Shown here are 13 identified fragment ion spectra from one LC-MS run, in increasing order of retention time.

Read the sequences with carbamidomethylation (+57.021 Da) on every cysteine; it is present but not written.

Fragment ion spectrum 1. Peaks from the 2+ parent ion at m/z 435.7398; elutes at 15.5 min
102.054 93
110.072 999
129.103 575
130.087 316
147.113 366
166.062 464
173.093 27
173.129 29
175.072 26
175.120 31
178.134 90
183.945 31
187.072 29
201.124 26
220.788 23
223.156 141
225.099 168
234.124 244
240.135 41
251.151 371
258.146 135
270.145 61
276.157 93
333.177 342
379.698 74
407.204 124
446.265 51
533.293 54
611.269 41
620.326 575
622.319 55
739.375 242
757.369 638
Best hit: IHSSIGEK
Certainty: 99%
Calculated mass: 869.4607 Da
Precursor error: +5.0 ppm
Backbone bonds with an ion: 6 of 7
Protein: RelA/SpoT family protein (HMPREF9195_01910, A0AA87NL38)
Protein positions: 424-431
Peak identities:
y1	147.113
y2	276.157
y3	333.177
y4	446.265
y5	533.293
y6	620.326
b2	251.151
y1-H2O	129.103
y1-NH3	130.087
y2-H2O	258.146
y7-H2O	739.375
b4-H2O	407.204
a2	223.156
int SI-CO	173.129
int SS	175.072
int GE	187.072
int SI	201.124
int HS	225.099
immonium E	102.054
immonium H	110.072

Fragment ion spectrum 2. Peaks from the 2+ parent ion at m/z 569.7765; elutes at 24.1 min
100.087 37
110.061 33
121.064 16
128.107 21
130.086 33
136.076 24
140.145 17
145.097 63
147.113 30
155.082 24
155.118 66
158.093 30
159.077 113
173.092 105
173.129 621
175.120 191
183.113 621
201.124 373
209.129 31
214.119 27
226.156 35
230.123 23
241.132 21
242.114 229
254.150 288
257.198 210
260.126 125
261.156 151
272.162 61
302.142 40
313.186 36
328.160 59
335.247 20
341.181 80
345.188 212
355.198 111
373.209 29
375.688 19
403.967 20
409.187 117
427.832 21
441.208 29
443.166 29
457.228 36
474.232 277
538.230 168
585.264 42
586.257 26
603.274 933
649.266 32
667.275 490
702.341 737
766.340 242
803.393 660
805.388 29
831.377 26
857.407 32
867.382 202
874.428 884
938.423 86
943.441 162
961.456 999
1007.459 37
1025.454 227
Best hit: ISATVEESM(ox)R
Certainty: 99%
Calculated mass: 1137.5336 Da
Precursor error: +4.3 ppm
Backbone bonds with an ion: 8 of 9
Protein: Large ribosomal subunit protein bL21 (rplU, A0AA87NUY0)
Protein positions: 59-68
Peak identities:
y1	175.120
y3	409.187
y4	538.230
y5	667.275
y6	766.340
y7	867.382
y8	938.423
y9	1025.454
b2	201.124
b3	272.162
b4	373.209
y1-NH3	158.093
y3-CH4SO	345.188
y4-CH4SO	474.232
y5-CH4SO	603.274
y5-H2O	649.266
y6-CH4SO	702.341
y7-CH4SO	803.393
y8-CH4SO	874.428
y9-CH4SO	961.456
y9-H2O	1007.459
b2-H2O	183.113
b3-H2O	254.150
b4-H2O	355.198
a2	173.129
int SAT-H2O	242.114
int SAT	260.126

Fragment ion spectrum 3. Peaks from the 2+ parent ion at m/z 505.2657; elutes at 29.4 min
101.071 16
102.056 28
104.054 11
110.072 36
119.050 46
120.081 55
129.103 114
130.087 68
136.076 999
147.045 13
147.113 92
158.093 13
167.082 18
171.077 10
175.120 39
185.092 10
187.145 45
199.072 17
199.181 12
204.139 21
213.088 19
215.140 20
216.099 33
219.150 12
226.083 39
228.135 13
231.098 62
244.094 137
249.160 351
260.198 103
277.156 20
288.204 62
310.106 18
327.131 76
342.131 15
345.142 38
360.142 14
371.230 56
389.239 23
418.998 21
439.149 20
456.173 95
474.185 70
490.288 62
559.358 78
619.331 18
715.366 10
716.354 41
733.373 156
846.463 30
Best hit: YINETEIK
Certainty: 99%
Calculated mass: 1008.5128 Da
Precursor error: +4.0 ppm
Backbone bonds with an ion: 7 of 7
Protein: RNA-binding protein KhpB N-terminal domain-containing protein (HMPREF9195_00322, A0AA87TH49)
Protein positions: 567-574
Peak identities:
y1	147.113
y2	260.198
y3	389.239
y4	490.288
y5	619.331
y6	733.373
y7	846.463
b2	277.156
y1-H2O	129.103
y1-NH3	130.087
y3-H2O	371.230
y6-H2O	715.366
y6-NH3	716.354
a2	249.160
int ET-H2O	213.088
int NE-CO	216.099
int NE-H2O	226.083
int IN	228.135
int ET	231.098
int NE	244.094
int NET-H2O	327.131
int ETE-H2O	342.131
int NET	345.142
int ETE	360.142
int NETE	474.185
immonium E	102.056
immonium Y	136.076

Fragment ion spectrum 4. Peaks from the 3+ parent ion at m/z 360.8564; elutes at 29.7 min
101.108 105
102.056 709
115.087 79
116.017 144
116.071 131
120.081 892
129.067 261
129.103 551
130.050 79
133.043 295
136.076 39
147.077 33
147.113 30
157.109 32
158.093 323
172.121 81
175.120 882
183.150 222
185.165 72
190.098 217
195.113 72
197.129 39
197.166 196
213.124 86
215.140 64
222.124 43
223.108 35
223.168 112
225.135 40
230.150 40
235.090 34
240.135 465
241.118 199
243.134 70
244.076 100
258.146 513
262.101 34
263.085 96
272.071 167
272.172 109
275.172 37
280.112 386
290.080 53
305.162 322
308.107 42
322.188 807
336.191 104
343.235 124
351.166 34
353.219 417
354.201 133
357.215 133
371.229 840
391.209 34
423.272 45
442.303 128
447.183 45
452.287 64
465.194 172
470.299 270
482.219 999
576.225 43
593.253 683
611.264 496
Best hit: KEIVECFR
Certainty: 99%
Calculated mass: 1079.5434 Da
Precursor error: +3.7 ppm
Backbone bonds with an ion: 6 of 7
Protein: Transcription elongation factor GreA (greA, A0AA87NKW6)
Protein positions: 261-268
Peak identities:
y1	175.120
y2	322.188
y3	482.219
y4	611.264
b2	258.146
b3	371.229
b4	470.299
y1-H2O	157.109
y1-NH3	158.093
y2-NH3	305.162
y3-NH3	465.194
y4-H2O	593.253
b2-H2O	240.135
b2-NH3	241.118
b3-H2O	353.219
b3-NH3	354.201
b4-H2O	452.287
a1	101.108
a2	230.150
a3	343.235
a4	442.303
int EI-CO	215.140
int EI	243.134
int EC-H2O	272.071
int CF-CO	280.112
int EC	290.080
int CF	308.107
immonium E	102.056
immonium F	120.081
immonium C(cam)	133.043

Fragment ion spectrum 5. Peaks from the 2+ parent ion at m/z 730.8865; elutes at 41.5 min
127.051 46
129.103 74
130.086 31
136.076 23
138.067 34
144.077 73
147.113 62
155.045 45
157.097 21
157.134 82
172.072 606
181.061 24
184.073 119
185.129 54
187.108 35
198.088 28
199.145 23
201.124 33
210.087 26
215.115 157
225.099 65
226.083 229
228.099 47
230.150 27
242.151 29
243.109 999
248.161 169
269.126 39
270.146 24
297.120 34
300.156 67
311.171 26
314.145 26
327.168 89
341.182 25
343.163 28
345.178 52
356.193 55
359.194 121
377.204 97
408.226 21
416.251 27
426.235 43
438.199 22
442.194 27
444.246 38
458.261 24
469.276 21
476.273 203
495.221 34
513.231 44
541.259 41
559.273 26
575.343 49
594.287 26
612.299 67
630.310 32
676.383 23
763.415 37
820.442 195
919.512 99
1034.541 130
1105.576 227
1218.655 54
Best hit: NGAIADVGSTVVETK
Certainty: 99%
Calculated mass: 1459.7518 Da
Precursor error: +4.5 ppm
Backbone bonds with an ion: 13 of 14
Protein: Uncharacterized protein (HMPREF9195_01374, A0AA87TEP2)
Protein positions: 311-325
Peak identities:
y1	147.113
y2	248.161
y3	377.204
y4	476.273
y5	575.343
y6	676.383
y7	763.415
y8	820.442
y9	919.512
y10	1034.541
y11	1105.576
y12	1218.655
b2	172.072
b3	243.109
b4	356.193
y1-H2O	129.103
y1-NH3	130.086
y2-H2O	230.150
y3-H2O	359.194
y4-H2O	458.261
b2-NH3	155.045
b3-H2O	225.099
b3-NH3	226.083
a2	144.077
a3	215.115
int VG	157.097
int AI-CO	157.134
int AI	185.129
int VV	199.145
int TV	201.124
int GAI	242.151
int IAD	300.156
int ADVG	343.163
int VGST	345.178

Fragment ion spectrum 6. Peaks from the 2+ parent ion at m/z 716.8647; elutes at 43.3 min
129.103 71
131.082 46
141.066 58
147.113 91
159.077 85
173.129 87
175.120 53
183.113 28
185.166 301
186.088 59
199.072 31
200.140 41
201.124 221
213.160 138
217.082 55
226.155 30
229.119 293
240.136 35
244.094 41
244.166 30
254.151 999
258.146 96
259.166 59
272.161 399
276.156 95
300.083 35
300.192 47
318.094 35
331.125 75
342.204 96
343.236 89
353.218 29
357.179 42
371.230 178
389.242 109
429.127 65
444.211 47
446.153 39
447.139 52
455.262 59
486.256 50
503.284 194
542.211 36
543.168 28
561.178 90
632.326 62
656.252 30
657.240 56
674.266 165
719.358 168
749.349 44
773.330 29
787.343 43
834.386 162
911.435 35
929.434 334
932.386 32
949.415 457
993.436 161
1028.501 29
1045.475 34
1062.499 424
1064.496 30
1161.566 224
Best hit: ASIVIDDSENLEK
Certainty: 99%
Calculated mass: 1431.7093 Da
Precursor error: +3.9 ppm
Backbone bonds with an ion: 11 of 12
Protein: Small ribosomal subunit protein bS21 (rpsU, A0AA87NV12)
Protein positions: 2-14
Peak identities:
y1	147.113
y2	276.156
y3	389.242
y4	503.284
y5	632.326
y6	719.358
y7	834.386
y8	949.415
y9	1062.499
y10	1161.566
b2	159.077
b3	272.161
b4	371.230
y1-H2O	129.103
y2-H2O	258.146
y4-NH3	486.256
y8-NH3	932.386
y9-NH3	1045.475
b2-H2O	141.066
b3-H2O	254.151
b4-H2O	353.218
a2	131.082
a3	244.166
a4	343.236
int SI-CO	173.129
int SI-H2O	183.113
int IV-CO	185.166
int SE-H2O	199.072
int SI	201.124
int IV	213.160
int SE	217.082
int ID	229.119
int EN	244.094
int DDS-H2O	300.083
int SIV	300.192
int DDS	318.094
int SEN	331.125
int ENL	357.179
int SENL	444.211
int DSEN	446.153
int DDSE	447.139

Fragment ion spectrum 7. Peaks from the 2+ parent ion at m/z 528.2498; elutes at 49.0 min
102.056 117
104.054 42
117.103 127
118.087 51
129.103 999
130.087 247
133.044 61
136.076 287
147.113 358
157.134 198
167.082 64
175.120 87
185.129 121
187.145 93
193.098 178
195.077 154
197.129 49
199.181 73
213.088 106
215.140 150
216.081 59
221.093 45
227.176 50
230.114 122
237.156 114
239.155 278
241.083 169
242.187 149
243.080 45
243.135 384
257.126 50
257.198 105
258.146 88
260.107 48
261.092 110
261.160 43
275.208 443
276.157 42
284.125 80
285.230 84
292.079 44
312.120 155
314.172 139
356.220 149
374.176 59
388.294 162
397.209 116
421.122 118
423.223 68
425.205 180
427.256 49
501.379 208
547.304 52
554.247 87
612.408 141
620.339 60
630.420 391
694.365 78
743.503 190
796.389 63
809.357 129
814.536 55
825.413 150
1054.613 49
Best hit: VCMELFEK
Certainty: 90%
Calculated mass: 1054.4827 Da
Precursor error: +2.2 ppm
Backbone bonds with an ion: 4 of 7
Protein: Exonuclease, DNA polymerase III, epsilon subunit (HMPREF9195_01811, A0AA87NRK4)
Protein positions: 167-174
Peak identities:
y1	147.113
y2	276.157
y3	423.223
y6	796.389
b2	260.107
y1-H2O	129.103
y1-NH3	130.087
y2-H2O	258.146
immonium E	102.056
immonium M	104.054
immonium C(cam)	133.044

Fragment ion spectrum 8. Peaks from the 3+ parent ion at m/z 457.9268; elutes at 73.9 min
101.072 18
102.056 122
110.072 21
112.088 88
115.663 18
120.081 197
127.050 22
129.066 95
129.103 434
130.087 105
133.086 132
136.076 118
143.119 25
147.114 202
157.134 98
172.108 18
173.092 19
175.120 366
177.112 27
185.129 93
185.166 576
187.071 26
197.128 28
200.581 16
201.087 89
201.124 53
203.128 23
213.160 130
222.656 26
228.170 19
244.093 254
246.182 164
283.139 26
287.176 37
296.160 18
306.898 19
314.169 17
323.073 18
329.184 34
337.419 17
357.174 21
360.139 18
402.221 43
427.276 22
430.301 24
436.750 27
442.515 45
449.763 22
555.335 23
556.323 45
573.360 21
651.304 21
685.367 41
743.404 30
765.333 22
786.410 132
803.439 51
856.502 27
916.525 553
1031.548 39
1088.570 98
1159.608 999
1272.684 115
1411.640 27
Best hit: VIAGDLTEELRR
Certainty: 99%
Calculated mass: 1370.7518 Da
Precursor error: +4.9 ppm
Backbone bonds with an ion: 9 of 11
Protein: DUF2225 domain-containing protein (HMPREF9195_01828, A0AA87TED6)
Protein positions: 44-55
Peak identities:
y1	175.120
y3^2	222.656
y4^2	287.176
y6	803.439
y6^2	402.221
y7	916.525
y8	1031.548
y9	1088.570
y10	1159.608
y11	1272.684
b2	213.160
y3-NH3	427.276
y4-H2O	555.335
y4-NH3	556.323
y5-NH3	685.367
y6-NH3	786.410
y7-H2O^2	449.763
a2	185.166
int AG-CO	101.072
int AG	129.066
int IA-CO	157.134
int IA	185.129
int AGD	244.093
int IAGD	357.174
int TEE	360.139
immonium E	102.056
immonium R-NH3	112.088

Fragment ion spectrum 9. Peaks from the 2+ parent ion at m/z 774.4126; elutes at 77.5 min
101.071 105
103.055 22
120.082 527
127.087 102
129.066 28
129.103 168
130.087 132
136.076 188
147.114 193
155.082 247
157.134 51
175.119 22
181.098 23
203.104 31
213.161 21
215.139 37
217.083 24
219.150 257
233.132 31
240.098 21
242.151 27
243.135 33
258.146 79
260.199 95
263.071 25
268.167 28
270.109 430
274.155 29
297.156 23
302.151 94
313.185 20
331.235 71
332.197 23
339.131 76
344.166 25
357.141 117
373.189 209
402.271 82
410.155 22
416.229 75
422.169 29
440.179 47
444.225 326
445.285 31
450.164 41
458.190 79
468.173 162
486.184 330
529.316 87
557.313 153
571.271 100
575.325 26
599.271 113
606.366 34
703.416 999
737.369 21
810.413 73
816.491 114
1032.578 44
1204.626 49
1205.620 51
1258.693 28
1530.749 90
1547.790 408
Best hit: FVPGDSEIPGFAALK
Certainty: 99%
Calculated mass: 1546.8031 Da
Precursor error: +4.8 ppm
Backbone bonds with an ion: 8 of 14
Protein: CobQ/CobB/MinD/ParA nucleotide binding domain-containing protein (HMPREF9195_01538, A0AA87NQU1)
Protein positions: 82-96
Peak identities:
y1	147.114
y2	260.199
y3	331.235
y4	402.271
y6	606.366
y7	703.416
y10	1032.578
y12	1204.626
y1-H2O	129.103
y1-NH3	130.087
a2	219.150
int IPG	268.167
int PGD	270.109
int PGF	302.151
int PGDS	357.141
int PGFA	373.189
int PGFAA	444.225
int PGDSE	486.184
int PGFAAL	557.313
int PGDSEI	599.271
immonium F	120.082
y12 iso1	1205.620

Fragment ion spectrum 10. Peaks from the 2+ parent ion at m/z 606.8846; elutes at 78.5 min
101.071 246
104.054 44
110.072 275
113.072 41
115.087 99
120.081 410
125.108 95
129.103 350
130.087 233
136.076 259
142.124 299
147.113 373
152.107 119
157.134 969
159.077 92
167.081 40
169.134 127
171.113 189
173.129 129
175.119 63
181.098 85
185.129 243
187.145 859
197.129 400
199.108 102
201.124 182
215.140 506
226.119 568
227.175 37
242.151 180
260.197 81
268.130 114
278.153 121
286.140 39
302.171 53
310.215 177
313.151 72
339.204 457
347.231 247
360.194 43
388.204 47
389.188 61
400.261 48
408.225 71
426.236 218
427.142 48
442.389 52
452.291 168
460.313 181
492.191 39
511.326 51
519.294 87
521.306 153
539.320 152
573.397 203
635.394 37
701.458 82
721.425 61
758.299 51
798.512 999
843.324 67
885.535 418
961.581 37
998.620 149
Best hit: LTLSPQLLSLK
Certainty: 99%
Calculated mass: 1211.7489 Da
Precursor error: +4.7 ppm
Backbone bonds with an ion: 9 of 10
Protein: Uncharacterized protein (HMPREF9195_01359, A0AA87TGH2)
Protein positions: 160-170
Peak identities:
y1	147.113
y2	260.197
y3	347.231
y4	460.313
y5	573.397
y6	701.458
y7	798.512
y8	885.535
y9	998.620
b2	215.140
y1-H2O	129.103
y1-NH3	130.087
b2-H2O	197.129
b3-H2O	310.215
a2	187.145
int TLS	302.171
int SPQ	313.151
int PQL	339.204
int LSPQ	426.236
int PQLL	452.291
int PQLLS	539.320
immonium Q	101.071

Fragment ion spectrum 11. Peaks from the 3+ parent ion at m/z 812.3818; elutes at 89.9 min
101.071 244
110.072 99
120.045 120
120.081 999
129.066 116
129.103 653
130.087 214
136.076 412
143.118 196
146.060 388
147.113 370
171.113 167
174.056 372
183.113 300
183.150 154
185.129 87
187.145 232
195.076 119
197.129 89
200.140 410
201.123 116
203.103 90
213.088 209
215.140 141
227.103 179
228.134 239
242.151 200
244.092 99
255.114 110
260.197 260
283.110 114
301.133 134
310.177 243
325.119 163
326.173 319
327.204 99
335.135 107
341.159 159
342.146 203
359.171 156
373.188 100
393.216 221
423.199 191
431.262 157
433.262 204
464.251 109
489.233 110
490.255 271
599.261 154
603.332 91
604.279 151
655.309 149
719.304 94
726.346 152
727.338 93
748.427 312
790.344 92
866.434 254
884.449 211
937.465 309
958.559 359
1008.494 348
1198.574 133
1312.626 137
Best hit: NPFQLDSKEPDFNLADFM(ox)YK
Certainty: 90%
Calculated mass: 2434.1151 Da
Precursor error: +3.5 ppm
Backbone bonds with an ion: 6 of 19
Protein: Pyruvate:ferredoxin (Flavodoxin) oxidoreductase (HMPREF9195_00206, A0AA87NRN2)
Protein positions: 1124-1143
Peak identities:
y1	147.113
y2	310.177
y4	604.279
y5	719.304
y6	790.344
b3	359.171
y1-H2O	129.103
y1-NH3	130.087
y3-CH4SO	393.216
y5-CH4SO	655.309
y6-CH4SO	726.346
y11-CH4SO	1312.626
b2-NH3	195.076
b3-H2O	341.159
b3-NH3	342.146
int PFQ	373.188
immonium Q	101.071
immonium F	120.081
immonium Y	136.076
Probably co-isolated: QVVTAAADGALAGIWAGNYIDDIK [z=3] - b2 228.134, y2 260.197, b3 327.204, y5 603.332, b10 884.449, y8 937.465, y9 1008.494

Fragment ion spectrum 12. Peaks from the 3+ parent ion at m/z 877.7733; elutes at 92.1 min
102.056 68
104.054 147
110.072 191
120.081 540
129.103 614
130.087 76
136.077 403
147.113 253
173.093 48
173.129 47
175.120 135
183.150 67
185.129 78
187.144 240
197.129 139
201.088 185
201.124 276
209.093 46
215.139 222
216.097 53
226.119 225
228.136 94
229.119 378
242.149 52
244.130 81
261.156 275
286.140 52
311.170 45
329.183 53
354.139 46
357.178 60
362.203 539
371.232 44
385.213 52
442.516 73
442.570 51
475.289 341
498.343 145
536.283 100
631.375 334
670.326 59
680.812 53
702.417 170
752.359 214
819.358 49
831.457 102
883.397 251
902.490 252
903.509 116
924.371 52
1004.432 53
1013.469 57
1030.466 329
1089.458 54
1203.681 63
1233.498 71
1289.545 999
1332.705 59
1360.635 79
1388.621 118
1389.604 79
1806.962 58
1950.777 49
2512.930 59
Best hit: DLGIHSEMFSDGVVELAEAGVITNK
Certainty: 99%
Calculated mass: 2630.2898 Da
Precursor error: +3.1 ppm
Backbone bonds with an ion: 16 of 24
Protein: 4-hydroxybutyrate CoA-transferase (HMPREF9195_01873, A0AA87NTL5)
Protein positions: 232-256
Peak identities:
y1	147.113
y2	261.156
y3	362.203
y4	475.289
y6	631.375
y7	702.417
y8	831.457
y9	902.490
b2	229.119
b3	286.140
b5	536.283
b7	752.359
b8	883.397
b9	1030.466
b12	1289.545
b13	1388.621
y1-H2O	129.103
y1-NH3	130.087
y2-NH3	244.130
y3-NH3^2	173.093
a2	201.124
int LA	185.129
int IT-CO	187.144
int IT-H2O	197.129
int AE	201.088
int IT	215.139
int TN	216.097
int AGV	228.136
int ITN-H2O	311.170
int ITN	329.183
int HSE	354.139
int EAGV	357.178
int GVIT	371.232
immonium E	102.056
immonium M	104.054
immonium H	110.072
immonium F	120.081

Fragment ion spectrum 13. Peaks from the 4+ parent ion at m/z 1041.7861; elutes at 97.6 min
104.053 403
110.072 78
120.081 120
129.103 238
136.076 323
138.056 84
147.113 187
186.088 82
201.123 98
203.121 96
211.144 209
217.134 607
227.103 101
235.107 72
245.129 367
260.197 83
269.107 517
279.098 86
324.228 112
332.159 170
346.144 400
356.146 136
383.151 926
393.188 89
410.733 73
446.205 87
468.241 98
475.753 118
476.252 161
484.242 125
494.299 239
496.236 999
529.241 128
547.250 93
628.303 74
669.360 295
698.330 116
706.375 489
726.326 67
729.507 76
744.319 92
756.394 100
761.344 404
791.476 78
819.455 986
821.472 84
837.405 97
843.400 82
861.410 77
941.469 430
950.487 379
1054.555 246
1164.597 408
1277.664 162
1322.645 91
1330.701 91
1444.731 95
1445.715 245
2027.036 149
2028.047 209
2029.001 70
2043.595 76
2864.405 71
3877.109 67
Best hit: MHNIPLIMVDIPFSNTVDVPEEKVDYLLGQFDYAIK
Certainty: 90%
Calculated mass: 4163.0999 Da
Precursor error: +3.7 ppm
Backbone bonds with an ion: 17 of 35
Protein: (R)-2-hydroxyglutaryl-CoA dehydratase subunit alpha (HMPREF9195_01436, A0AA87TGD5)
Protein positions: 145-180
Peak identities:
y1	147.113
y2	260.197
y4	494.299
y6	756.394
y8	941.469
y9	1054.555
y11	1330.701
y12	1445.715
y17	2028.047
b2	269.107
b3	383.151
b4	496.236
b6	706.375
b7	819.455
b8	950.487
b8^2	475.753
b10	1164.597
b11	1277.664
y1-H2O	129.103
a4	468.241
int GQ	186.088
int TV	201.123
int IP	211.144
int PF-CO	217.134
int PE	227.103
int FS	235.107
int PF	245.129
int DY	279.098
int IPL	324.228
int PFS	332.159
int MVD	346.144
int PEE	356.146
int PFSN	446.205
int PEEK	484.242
int PFSNT	547.250
immonium M	104.053
immonium H	110.072
immonium F	120.081
immonium Y	136.076

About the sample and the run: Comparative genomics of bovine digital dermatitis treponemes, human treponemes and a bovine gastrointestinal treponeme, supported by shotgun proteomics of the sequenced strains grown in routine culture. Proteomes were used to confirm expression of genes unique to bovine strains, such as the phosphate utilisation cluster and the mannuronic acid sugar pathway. The sample: organism: Treponema sp. T19; material: cell pellet. Protease for the digest: trypsin. The mass spectrometer was Q Exactive.